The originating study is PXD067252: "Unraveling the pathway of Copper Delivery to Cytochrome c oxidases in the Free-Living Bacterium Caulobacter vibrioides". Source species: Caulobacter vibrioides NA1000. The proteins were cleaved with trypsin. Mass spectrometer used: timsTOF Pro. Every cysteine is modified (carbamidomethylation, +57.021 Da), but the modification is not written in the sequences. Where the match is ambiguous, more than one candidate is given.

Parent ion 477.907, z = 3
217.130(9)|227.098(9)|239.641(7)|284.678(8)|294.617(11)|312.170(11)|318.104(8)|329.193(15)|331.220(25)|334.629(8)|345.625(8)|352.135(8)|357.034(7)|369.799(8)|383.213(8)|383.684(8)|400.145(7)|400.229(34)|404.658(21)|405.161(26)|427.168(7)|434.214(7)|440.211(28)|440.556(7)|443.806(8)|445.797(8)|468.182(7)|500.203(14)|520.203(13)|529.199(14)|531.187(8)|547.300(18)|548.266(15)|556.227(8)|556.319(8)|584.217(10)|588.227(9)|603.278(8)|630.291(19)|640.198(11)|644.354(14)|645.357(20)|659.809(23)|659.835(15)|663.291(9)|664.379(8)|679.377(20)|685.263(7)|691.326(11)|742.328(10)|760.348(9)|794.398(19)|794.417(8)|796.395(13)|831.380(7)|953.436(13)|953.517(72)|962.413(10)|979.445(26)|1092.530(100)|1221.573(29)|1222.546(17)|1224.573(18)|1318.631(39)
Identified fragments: 331.22 [y2], 979.45 [y8], 1092.53 [y9], 1221.57 [y10], 1318.63 [y11], 440.21 [y11³⁺], 760.35 [y6-NH3], 831.38 [y7-NH3], 962.41 [y8-NH3]
Peptide matches:
- LPELMAEAMDRR [90%]
Modified residues: none
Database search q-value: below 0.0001
Protein match: DNA recombination protein RmuC homolog (CCNA_00272, A0A0H3C465)
Observed mass: 1430.699 Da
Residues the ladder does not order: M5-D10